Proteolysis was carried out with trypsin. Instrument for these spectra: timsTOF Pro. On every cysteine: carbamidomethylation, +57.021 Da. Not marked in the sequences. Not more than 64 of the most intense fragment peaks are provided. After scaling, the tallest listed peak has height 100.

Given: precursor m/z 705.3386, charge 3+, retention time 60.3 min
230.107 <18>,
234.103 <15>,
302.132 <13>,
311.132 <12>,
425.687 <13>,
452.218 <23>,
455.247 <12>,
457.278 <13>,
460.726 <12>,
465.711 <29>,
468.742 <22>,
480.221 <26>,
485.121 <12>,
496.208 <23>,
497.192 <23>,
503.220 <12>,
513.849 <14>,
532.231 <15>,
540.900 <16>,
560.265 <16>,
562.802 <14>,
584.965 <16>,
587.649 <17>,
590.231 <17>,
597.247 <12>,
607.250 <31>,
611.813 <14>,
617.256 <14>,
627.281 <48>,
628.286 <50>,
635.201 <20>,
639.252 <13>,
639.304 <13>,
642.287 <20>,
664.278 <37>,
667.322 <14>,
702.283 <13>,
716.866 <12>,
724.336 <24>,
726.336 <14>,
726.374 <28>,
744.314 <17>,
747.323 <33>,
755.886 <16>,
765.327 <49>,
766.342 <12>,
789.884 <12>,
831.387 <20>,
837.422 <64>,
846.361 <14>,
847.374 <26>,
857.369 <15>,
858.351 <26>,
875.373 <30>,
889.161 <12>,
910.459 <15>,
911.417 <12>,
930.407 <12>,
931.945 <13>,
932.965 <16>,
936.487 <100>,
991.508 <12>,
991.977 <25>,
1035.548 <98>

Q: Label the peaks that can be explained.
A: 234.103 = y2 +TN | 607.250 = y6 | 664.278 = y7 +G | 765.327 = y8 +T | 480.221 = b4 | 627.281 = b5 +F | 724.336 = b6 +P | 837.422 = b7 +L | 936.487 = b8 +V | 468.742 = b8++ | 1035.548 = b9 +V | 991.508 = b18++ | 503.220 = y5-NH3 | 590.231 = y6-NH3 | 747.323 = y8-H2O | 875.373 = y9-H2O | 991.977 = y18-H2O++ | 716.866 = b12-H2O++ | 931.945 = b17-H2O++ | 452.218 = a4 | 457.278 = int. FPLV

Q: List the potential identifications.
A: LNDHFPLVVWQTGSGTQTN - 0.99